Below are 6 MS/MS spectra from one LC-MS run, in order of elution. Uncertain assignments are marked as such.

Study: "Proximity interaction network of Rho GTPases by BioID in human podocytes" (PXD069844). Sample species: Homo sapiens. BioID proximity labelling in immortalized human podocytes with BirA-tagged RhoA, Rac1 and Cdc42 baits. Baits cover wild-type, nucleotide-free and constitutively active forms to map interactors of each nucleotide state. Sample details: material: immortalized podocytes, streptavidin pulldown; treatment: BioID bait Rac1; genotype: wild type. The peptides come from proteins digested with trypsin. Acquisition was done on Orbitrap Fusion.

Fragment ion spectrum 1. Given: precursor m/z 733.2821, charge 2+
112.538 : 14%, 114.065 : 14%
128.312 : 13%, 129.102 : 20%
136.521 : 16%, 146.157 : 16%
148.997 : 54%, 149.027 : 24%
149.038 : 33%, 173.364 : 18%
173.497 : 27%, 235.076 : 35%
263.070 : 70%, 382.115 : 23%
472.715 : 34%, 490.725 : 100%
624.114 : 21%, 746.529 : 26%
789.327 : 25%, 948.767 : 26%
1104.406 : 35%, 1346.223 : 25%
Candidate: TC[Carboxymethyl]VADESHAGC[Carboxymethyl]EK
Confidence in the match: 90%
Labelled peaks:
mz,ion
789.33,y7
1104.41,y10
263.07,b2
129.10,y1-H2O
235.08,a2

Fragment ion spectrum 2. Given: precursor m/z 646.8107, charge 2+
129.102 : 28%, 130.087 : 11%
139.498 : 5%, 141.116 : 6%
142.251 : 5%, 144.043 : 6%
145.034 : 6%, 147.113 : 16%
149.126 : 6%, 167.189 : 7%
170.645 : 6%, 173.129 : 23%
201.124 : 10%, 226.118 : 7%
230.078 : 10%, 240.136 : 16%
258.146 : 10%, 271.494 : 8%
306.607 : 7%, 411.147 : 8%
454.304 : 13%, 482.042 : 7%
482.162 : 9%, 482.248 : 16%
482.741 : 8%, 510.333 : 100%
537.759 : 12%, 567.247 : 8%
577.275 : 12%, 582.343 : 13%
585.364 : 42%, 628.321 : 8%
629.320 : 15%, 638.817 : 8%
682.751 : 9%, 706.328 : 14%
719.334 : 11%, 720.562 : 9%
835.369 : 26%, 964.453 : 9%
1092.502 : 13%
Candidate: SLEKEELC[Carboxymethyl]QR
Confidence in the match: 90%
Labelled peaks:
mz,ion
577.28,y4
706.33,y5
835.37,y6
1092.50,y8
201.12,b2
537.76,y8-H2O++
173.13,a2

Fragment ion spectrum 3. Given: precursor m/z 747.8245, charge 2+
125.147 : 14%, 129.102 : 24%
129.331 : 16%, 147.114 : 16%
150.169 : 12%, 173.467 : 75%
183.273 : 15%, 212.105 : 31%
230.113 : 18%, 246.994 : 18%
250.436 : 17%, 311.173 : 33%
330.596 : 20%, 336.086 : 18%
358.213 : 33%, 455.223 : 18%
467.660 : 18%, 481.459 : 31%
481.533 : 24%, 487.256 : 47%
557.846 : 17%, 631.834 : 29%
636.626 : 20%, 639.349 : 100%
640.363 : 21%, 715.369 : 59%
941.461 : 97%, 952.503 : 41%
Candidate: YC[Carboxymethyl]QTPEPVEENK
Confidence in the match: 90%
Labelled peaks:
mz,ion
147.11,y1
715.37,y6
941.46,y8
129.10,y1-H2O

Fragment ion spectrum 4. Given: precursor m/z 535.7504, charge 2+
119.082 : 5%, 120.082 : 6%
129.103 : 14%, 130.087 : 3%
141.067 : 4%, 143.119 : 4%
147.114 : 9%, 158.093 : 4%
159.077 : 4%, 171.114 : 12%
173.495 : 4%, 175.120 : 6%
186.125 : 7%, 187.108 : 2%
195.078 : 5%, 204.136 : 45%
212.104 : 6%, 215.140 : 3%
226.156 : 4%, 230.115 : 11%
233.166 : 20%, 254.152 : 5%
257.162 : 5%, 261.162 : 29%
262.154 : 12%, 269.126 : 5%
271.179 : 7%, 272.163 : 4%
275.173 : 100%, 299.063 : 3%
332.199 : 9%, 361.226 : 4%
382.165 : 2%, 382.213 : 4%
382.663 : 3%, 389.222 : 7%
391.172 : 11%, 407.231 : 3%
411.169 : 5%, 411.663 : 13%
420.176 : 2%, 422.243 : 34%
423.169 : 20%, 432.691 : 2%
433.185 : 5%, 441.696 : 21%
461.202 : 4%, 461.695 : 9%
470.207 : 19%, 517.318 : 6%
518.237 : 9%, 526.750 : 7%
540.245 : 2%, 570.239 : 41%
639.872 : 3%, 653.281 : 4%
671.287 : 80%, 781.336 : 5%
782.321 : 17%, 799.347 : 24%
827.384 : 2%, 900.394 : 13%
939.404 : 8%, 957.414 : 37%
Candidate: LGTQTFC[Carboxymethyl]SR
Confidence in the match: 99%
Labelled peaks:
mz,ion
175.12,y1
262.15,y2
423.17,y3
570.24,y4
671.29,y5
799.35,y6
900.39,y7
957.41,y8
171.11,b2
272.16,b3
158.09,y1-NH3
653.28,y5-H2O
781.34,y6-H2O
782.32,y6-NH3
391.17,y6-H2O++
441.70,y7-H2O++
939.40,y8-H2O
470.21,y8-H2O++
254.15,b3-H2O
382.21,b4-H2O
143.12,a2
526.75,parent-H2O++
141.07,internal GT-H2O
159.08,internal GT
212.10,internal TQ-H2O
230.12,internal TQ
120.08,imm. F

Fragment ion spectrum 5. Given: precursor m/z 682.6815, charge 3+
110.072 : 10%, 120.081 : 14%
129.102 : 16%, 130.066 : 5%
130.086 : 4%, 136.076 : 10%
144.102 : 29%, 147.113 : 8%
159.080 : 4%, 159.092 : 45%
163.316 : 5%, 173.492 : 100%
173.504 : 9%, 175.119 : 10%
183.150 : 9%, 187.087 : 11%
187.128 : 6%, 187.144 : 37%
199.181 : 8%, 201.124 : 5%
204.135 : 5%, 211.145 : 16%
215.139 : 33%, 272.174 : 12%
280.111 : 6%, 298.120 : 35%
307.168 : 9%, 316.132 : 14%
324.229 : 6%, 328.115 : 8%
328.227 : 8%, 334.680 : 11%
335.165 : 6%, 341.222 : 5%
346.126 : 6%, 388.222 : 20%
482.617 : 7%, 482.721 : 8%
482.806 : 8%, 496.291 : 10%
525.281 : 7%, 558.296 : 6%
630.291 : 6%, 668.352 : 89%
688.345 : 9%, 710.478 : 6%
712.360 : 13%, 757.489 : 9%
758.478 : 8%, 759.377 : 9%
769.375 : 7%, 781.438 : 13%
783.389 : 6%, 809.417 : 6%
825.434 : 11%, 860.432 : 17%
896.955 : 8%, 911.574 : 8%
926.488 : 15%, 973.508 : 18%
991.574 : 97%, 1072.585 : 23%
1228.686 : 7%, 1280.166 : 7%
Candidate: [Acetyl]-SWLSSSQGVVLTAYHPSGK
Confidence in the match: 99%
Labelled peaks:
mz,ion
147.11,y1
204.14,y2
388.22,y4
525.28,y5
688.35,y6
759.38,y7
860.43,y8
973.51,y9
1072.59,y10
1228.69,y12
809.42,y16++
316.13,b2
129.10,y1-H2O
130.09,y1-NH3
298.12,b2-H2O
110.07,imm. H
136.08,imm. Y
159.09,imm. W

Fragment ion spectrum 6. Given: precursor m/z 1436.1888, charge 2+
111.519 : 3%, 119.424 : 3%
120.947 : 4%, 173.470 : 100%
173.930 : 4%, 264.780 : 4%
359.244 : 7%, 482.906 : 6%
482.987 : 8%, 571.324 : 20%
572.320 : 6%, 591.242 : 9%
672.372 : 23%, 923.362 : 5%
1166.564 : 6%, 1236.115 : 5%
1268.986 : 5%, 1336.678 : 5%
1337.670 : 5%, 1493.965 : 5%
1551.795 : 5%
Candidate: DLSSPSQYDTGVALTGLSC[Carboxymethyl]FVTPDLAR
Confidence in the match: 60%
Labelled peaks:
mz,ion
359.24,y3
571.32,y5
672.37,y6
1166.56,y10
1336.68,y12
1337.67,y12 iso1